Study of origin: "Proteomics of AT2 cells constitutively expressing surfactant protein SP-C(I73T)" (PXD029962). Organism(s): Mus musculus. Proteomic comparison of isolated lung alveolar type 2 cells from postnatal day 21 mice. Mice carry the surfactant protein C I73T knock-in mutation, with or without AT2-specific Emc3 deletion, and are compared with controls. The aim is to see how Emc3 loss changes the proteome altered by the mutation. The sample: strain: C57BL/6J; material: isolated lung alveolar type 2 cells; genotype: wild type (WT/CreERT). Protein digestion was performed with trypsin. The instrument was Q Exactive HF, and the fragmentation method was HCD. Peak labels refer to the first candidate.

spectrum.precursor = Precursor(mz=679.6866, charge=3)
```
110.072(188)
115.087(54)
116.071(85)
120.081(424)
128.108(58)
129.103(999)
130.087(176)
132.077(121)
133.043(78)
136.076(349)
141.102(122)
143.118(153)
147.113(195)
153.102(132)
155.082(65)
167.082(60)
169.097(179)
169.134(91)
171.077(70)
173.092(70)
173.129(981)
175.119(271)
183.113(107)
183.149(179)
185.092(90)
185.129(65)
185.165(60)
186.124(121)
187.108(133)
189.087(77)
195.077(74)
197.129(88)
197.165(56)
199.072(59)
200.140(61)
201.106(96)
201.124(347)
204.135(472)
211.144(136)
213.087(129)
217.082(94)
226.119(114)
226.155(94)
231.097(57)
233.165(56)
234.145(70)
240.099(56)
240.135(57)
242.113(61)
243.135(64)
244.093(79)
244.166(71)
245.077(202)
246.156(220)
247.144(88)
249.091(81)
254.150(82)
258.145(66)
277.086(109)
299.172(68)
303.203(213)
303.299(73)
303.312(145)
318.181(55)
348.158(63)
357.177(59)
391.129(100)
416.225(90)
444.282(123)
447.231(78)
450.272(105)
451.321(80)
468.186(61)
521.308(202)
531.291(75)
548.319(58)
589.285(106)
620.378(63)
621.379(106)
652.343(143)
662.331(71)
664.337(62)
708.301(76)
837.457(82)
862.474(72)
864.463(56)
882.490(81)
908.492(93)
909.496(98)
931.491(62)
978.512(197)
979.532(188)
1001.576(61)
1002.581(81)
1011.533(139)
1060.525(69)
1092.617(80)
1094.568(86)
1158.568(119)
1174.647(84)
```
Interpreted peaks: 136.076: imm Y, 175.119: y1, 183.149: a2, 211.144: b2, 652.343: y5, 837.457: y6, 908.492: y7, 909.496: y7 isotope, 979.532: y8, 1092.617: y9
Best match: LPMGMTAENLAAK(+57.02)YNISR [weak]